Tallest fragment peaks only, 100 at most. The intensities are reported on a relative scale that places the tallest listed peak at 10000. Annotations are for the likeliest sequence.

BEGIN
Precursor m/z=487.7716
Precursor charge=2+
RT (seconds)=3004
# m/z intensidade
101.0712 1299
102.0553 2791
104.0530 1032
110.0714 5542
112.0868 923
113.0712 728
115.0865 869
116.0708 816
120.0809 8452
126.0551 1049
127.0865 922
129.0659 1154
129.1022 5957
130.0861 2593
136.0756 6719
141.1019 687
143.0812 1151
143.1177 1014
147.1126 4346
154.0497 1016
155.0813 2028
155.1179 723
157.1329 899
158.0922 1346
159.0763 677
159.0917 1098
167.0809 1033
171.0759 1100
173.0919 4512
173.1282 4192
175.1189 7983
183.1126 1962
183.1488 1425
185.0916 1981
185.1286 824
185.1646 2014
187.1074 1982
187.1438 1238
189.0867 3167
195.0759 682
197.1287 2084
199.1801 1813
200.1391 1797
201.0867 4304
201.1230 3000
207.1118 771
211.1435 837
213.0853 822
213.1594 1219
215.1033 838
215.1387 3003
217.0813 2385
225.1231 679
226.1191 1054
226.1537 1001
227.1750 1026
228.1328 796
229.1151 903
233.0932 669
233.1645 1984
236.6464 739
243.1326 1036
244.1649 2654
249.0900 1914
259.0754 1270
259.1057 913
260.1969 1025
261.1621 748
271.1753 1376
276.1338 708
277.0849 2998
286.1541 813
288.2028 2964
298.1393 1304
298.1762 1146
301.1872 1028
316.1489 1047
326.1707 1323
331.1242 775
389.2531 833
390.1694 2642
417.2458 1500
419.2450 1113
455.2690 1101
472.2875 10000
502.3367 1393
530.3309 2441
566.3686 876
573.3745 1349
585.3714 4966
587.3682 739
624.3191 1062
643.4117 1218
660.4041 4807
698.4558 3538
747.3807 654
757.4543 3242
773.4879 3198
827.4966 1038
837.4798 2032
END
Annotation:
175.12,y1 +R
288.20,y2 +I
472.29,y4 +PS
236.65,y4^2+
585.37,y5 +L
698.46,y6 +L
827.50,y7 +E
277.08,b2 +M[Oxidation]E
390.17,b3 +L
158.09,y1-NH3
271.18,y2-NH3
228.13,y4-NH3^2+
213.09,b2-CH4SO
259.08,b2-H2O
326.17,b3-CH4SO
249.09,a2
298.18,internal LPS
102.06,immonium E
104.05,immonium M
112.09,immonium R-NH3
Interpretation: M[Oxidation]ELLPSIR
Probability: 99%
PTMs: oxidation on M1
Elemental formula: C42H75N11O13S
Theoretical neutral mass: 973.5267 Da
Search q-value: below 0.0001
Measured neutral mass: 973.529 Da
Residues whose order the peaks leave open: P5-S6

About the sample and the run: organism=Drosophila melanogaster. Digestion of the proteins employed trypsin. The peptide ions were fragmented by HCD; the mass spectrometer was Q Exactive.